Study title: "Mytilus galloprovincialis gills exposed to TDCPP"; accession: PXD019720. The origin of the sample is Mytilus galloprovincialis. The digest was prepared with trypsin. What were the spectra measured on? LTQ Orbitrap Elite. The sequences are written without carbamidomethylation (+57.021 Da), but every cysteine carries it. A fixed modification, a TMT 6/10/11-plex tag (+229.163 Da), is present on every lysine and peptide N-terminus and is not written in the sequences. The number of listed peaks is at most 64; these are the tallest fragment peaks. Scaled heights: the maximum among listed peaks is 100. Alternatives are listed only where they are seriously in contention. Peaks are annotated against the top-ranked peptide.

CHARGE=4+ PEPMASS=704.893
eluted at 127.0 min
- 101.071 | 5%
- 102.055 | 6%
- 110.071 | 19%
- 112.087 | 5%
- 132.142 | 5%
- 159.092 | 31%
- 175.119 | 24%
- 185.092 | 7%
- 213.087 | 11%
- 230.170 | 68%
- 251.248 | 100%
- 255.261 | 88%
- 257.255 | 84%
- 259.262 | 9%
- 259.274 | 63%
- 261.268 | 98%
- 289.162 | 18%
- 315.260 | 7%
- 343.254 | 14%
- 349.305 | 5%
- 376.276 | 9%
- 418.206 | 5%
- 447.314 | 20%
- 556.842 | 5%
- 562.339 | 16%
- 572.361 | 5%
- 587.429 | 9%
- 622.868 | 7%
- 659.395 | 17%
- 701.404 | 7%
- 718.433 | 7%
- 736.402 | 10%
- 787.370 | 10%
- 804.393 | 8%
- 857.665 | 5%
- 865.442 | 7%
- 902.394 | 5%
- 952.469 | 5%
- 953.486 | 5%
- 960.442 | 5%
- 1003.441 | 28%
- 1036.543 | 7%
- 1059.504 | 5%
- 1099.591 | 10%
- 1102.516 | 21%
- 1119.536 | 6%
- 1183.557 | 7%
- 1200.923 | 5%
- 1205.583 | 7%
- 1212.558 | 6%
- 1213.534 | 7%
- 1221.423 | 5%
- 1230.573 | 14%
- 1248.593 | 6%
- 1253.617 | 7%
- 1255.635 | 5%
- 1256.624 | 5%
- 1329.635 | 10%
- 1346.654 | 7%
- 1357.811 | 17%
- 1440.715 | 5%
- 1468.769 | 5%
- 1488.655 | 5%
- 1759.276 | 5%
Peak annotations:
101.071	imm(Q)
102.055	imm(E)
112.087	imm(R-17)
175.119	y1
230.170	tag ion
289.162	y2
315.260	a1
343.254	b1
418.206	y3
572.361	b3
622.868	b7^2
701.404	b4
787.370	y6-17
804.393	y6
902.394	y7-17
1003.441	y8-17
1102.516	y9-17
1119.536	y9
1230.573	y10-17
1329.635	y11-17
1346.654	y11
1357.811	b8
Candidate sequences:
- LTQEKGELIVQVTDTERENR [near certain, 99%]
Modified residues: only the fixed ones; Elemental formula: C114[13C]8H208N32[15N]2O41; Theoretical neutral mass: 2815.5445 Da; Cleavages seen: 11 of 19; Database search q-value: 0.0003; Protein: Rootletin (MGAL_10B030738, A0A8B6DTX0); Residues: 913-932; Taxon: Mytilus galloprovincialis; Order not shown by the fragments: T2-Q3, K5-E7, V10-Q11, V12-D14, T15-R17